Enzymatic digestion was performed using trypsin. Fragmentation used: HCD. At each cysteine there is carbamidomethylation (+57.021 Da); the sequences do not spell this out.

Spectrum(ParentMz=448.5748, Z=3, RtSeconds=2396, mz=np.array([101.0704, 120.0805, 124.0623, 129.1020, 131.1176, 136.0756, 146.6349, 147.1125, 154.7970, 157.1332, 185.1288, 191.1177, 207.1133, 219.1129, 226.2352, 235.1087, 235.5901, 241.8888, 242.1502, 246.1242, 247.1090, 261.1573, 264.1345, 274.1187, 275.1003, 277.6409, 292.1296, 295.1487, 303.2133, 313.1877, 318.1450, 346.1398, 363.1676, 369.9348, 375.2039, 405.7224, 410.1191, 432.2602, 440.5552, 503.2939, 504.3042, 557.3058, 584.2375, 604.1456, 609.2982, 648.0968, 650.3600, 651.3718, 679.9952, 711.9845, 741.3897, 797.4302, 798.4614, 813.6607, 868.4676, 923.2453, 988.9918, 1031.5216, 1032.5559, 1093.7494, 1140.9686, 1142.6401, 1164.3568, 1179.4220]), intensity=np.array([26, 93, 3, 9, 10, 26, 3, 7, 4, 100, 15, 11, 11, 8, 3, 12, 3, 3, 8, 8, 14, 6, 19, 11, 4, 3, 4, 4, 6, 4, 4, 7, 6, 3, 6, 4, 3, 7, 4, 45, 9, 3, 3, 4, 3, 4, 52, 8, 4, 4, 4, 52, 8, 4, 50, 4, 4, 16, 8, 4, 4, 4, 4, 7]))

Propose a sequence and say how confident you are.
ALQYAFFAERK
Conf.: almost certain, 99%

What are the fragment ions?
101.0704 (imm. Q) | 120.0805 (imm. F) | 129.1020 (y1-H2O) | 136.0756 (imm. Y) | 147.1125 (y1) | 157.1332 (a2) | 185.1288 (b2) | 191.1177 (int(AF-CO)) | 207.1133 (int(YA-CO)) | 219.1129 (int(AF)) | 235.1087 (int(YA)) | 242.1502 (int(LQ)) | 264.1345 (int(QY-CO)) | 292.1296 (int(QY)) | 303.2133 (y2) | 313.1877 (b3) | 363.1676 (int(QYA)) | 432.2602 (y3) | 503.2939 (y4) | 650.3600 (y5) | 797.4302 (y6) | 868.4676 (y7) | 1031.5216 (y8)

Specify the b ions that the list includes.
b2 and b3.

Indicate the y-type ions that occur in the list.
y1, y2, y3, y4, y5, y6, y7 and y8.

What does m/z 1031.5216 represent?
m/z 1031.5216 corresponds to y8, i.e. the last 8 residues (YAFFAERK), charge 1+.